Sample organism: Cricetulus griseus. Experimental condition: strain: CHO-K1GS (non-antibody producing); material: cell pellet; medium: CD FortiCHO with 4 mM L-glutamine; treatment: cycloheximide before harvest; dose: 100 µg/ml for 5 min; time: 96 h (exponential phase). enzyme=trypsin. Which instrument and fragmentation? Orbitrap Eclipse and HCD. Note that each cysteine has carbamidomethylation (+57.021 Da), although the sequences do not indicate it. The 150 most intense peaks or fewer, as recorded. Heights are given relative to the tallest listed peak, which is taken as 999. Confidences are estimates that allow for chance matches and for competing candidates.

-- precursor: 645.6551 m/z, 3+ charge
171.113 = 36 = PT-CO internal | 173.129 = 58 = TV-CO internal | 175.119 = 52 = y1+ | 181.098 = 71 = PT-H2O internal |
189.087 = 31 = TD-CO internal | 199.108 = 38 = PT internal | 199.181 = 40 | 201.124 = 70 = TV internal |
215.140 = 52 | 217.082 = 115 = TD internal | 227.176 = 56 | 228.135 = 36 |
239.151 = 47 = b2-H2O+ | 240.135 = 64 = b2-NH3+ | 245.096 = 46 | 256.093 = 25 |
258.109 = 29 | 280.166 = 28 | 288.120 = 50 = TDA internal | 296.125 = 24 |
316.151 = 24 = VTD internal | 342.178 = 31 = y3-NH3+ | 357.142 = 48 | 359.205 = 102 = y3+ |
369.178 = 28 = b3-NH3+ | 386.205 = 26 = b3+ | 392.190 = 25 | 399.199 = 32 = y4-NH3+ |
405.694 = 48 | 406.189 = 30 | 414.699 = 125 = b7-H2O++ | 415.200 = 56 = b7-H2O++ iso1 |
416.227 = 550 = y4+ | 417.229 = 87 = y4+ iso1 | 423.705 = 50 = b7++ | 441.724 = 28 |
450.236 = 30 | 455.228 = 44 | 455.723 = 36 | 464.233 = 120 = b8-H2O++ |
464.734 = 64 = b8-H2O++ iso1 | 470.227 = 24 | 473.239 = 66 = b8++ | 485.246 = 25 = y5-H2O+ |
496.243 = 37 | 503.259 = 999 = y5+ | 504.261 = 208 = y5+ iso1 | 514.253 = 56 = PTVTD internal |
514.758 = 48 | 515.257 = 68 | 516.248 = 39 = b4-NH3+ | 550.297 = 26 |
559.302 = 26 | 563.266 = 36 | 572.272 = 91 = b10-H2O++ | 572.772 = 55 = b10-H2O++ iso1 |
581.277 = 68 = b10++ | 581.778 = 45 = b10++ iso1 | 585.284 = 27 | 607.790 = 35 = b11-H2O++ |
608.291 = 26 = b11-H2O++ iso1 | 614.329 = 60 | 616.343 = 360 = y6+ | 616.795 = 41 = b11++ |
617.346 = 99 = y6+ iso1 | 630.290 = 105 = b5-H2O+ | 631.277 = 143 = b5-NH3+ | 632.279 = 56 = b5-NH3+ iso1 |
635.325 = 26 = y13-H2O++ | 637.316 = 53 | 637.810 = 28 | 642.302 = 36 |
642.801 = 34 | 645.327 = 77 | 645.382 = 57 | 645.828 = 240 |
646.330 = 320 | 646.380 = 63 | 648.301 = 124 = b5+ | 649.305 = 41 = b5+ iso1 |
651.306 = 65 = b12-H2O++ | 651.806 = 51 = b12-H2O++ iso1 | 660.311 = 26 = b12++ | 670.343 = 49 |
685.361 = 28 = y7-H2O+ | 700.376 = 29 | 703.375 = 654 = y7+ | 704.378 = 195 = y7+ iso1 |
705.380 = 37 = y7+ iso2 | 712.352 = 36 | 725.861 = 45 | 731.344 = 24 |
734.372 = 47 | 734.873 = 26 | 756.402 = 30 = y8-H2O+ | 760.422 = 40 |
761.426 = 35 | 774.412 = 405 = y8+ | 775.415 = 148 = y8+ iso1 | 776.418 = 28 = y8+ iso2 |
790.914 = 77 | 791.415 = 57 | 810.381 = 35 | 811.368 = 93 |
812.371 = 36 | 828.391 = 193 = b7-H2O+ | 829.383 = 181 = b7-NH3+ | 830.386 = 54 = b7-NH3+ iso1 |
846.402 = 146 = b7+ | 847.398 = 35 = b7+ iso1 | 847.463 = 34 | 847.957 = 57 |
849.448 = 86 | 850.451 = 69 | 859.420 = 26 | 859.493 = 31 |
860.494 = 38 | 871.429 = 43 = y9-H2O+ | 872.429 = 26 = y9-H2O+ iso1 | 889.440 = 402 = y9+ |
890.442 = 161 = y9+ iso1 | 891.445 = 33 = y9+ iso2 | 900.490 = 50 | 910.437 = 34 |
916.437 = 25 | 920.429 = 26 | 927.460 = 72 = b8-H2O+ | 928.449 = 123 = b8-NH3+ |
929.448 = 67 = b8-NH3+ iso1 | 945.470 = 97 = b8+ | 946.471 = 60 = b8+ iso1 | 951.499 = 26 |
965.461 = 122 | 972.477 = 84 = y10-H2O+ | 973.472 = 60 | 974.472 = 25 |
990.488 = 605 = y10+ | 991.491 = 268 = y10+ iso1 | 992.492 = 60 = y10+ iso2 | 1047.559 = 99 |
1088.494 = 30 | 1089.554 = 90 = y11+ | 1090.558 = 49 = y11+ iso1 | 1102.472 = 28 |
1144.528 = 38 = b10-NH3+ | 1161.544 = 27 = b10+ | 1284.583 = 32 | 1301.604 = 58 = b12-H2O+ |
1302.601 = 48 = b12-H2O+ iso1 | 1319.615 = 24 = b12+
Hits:
  QKEFDPTVTDASLSGPSR	0.99
Modifications: none
Precursor error: +2.8 ppm
Share of listed intensity explained: 73%
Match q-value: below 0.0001
Residues the ladder does not order: Q1-E3, F4-D5, P6-T7, P16-S17